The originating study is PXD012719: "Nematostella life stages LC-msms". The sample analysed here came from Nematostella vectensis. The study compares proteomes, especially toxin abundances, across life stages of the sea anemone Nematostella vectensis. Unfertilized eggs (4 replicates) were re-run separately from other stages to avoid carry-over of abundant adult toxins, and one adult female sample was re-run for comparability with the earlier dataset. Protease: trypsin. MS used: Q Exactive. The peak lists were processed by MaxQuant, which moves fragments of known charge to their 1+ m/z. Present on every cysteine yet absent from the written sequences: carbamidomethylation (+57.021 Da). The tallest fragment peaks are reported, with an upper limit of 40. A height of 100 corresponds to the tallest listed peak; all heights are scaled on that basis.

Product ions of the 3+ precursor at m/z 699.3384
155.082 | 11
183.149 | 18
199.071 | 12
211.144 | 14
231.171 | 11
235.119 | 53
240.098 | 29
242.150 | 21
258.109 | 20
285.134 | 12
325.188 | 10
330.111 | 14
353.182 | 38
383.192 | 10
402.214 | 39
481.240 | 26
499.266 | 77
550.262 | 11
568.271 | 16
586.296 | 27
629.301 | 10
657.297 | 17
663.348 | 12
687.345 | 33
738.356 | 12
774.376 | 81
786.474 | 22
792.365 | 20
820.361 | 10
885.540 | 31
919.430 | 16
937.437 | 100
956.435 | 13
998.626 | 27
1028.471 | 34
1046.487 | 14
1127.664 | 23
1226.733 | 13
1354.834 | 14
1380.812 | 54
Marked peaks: y3 (402.21) | y4 (499.27) | y5 (586.30) | y6 (687.35) | y7 (774.38) | y8 (937.44) | b2 (258.11) | b9 (1046.49) | y8-H2O (919.43) | b2-H2O (240.10) | b3-H2O (353.18) | b4-H2O (481.24) | b5-H2O (568.27) | b9-H2O (1028.47) | PH internal (235.12) | QL internal (242.15) | HF internal (285.13)
Peptide candidates:
- EQLQSLMDTLYSTSPHFV: very likely
Precursor mass error: +0.1 ppm; Cleavages seen: 8 of 17; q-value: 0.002; Protein match: Myosin motor domain-containing protein (NEMVEDRAFT_v1g4553, A7RUF9); Location: 122-139; Organism: Nematostella vectensis; Observed mass: 2094.993 Da; Residues the ladder does not order: E1-Q2, L3-T9, H16-V18